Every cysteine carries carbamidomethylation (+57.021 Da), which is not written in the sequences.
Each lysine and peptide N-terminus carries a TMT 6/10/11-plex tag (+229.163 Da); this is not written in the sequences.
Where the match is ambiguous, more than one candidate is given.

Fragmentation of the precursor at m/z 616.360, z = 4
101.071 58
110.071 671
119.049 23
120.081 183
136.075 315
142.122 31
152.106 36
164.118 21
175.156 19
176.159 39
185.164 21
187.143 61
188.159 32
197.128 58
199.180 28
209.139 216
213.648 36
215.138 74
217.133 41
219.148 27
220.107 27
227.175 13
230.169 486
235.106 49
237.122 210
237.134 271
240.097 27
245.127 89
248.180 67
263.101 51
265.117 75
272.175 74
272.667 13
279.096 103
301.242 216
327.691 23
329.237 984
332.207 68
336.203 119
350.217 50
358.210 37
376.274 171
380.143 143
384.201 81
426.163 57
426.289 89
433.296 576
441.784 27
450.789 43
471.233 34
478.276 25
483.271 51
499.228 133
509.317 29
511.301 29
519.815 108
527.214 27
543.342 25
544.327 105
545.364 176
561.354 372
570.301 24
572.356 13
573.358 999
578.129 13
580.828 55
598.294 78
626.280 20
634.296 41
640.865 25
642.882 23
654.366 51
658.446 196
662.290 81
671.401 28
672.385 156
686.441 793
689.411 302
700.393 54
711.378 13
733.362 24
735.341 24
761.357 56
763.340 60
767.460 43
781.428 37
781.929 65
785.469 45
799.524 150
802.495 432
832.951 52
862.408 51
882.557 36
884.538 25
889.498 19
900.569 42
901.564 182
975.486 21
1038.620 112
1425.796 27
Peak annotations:
376.27: y1 +K
433.30: y2 +G
561.35: y3 +Q
689.41: y4 +Q
802.50: y5 +I
901.56: y6 +V
1038.62: y7 +H
519.82: y7^2+
642.88: y9^2+ +FV
700.39: y10^2+ +D
781.93: y11^2+ +Y
329.24: b1 +V
426.29: b2 +P
573.36: b3 +F
686.44: b4 +I
799.52: b5 +L
900.57: b6 +T
781.43: b11^2+
543.34: y3-18
544.33: y3-17
272.67: y3-17^2+
671.40: y4-18
672.39: y4-17
785.47: y5-17
884.54: y6-17
511.30: y7-17^2+
882.56: b6-18
301.24: a1
545.36: a3
658.45: a4
187.14: LT-28 internal
197.13: LT-18 internal
199.18: IL-28 internal
209.14: VH-28 internal
215.14: LT internal
217.13: PF-28 internal
227.18: IL internal
235.11: DF-28 internal
237.12: TY-28 internal
237.13: VH internal
245.13: PF internal
263.10: DF internal
265.12: TY internal
279.10: YD internal
336.20: VHV internal
350.22: HVI internal
358.21: PFI internal
380.14: TYD internal
384.20: FVH internal
426.16: YDF internal
478.28: HVIQ internal
483.27: FVHV internal
499.23: DFVH internal
527.21: TYDF internal
101.07: imm. Q
110.07: imm. H
120.08: imm. F
136.08: imm. Y
230.17: whole tag
What it could be:
1. VPFILTYDFVHVIQQGK | secure, 99%
PTMs: only the fixed ones | Chemical formula: C113[13C]8H186N24[15N]2O28 | Calculated monoisotopic mass: 2461.4139 Da | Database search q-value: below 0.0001 | Measured neutral mass: 2461.411 Da

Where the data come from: Sample species: Mus musculus. Recorded for this sample: material: CD4+ T cell blasts; extract: streptavidin affinity purification; mixed: p110δ-AviTag vs control pull-down, unstimulated vs TCR-stimulated. The protein sample was treated with trypsin for digestion. Recorded with HCD fragmentation (instrument: Q Exactive Plus).